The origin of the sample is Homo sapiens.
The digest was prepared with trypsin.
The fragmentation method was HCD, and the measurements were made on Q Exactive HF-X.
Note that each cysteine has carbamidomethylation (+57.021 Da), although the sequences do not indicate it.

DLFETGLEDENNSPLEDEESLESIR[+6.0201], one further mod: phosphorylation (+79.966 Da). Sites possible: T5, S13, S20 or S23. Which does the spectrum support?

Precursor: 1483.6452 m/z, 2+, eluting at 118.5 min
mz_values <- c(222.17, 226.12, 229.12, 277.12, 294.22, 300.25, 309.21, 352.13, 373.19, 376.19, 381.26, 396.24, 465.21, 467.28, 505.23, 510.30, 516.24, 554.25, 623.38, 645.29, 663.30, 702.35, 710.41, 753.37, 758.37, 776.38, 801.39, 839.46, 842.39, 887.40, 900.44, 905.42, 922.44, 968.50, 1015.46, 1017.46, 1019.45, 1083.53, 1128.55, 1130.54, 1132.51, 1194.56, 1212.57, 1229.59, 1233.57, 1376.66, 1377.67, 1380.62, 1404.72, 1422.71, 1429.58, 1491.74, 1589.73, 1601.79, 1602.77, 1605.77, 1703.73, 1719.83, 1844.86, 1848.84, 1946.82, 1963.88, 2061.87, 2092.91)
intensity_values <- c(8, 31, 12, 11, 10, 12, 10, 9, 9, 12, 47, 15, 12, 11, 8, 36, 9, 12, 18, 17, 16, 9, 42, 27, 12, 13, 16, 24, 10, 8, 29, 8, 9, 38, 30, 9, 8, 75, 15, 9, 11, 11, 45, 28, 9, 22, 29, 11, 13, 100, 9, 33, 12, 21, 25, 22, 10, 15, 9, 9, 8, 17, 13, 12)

S13 is the modified position, so the peptide reads DLFETGLEDENNS[+79.9663]PLEDEESLESIR[+6.0201]. Evidence: y9 at 1083.53, y10 at 1212.57 and y12 at 1422.71. Fits S13. Does not fit S20. b6 at 663.30, b7 at 776.38 and y17 at 2061.87 can be matched with the modification on S13, but not with it on T5. Judged by y3 at 381.26, y9 at 1083.53 and y12 at 1422.71, the fit is to S13 and not to S23.

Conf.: 0.99
Peaks accounted for: 1422.71 is y12; 1083.53 is y9; 381.26 is y3; 1212.57 is y10; 710.41 is y6; 968.50 is y8; 510.30 is y4; 1491.74 is y13-H3PO4; 839.46 is y7; 1605.77 is y14-H3PO4; 623.38 is y5; 1963.88 is y17-H3PO4; 645.29 is b6-H2O; 663.30 is b6; 1719.83 is y15-H3PO4; 776.38 is b7; 2061.87 is y17; 229.12 is b2; 758.37 is b7-H2O; 2092.91 is y18-H3PO4; 376.19 is b3; 277.12 is internal-FE; 1194.56 is y10-H2O; 294.22 is y2; 905.42 is b8; 1946.82 is y16; 505.23 is b4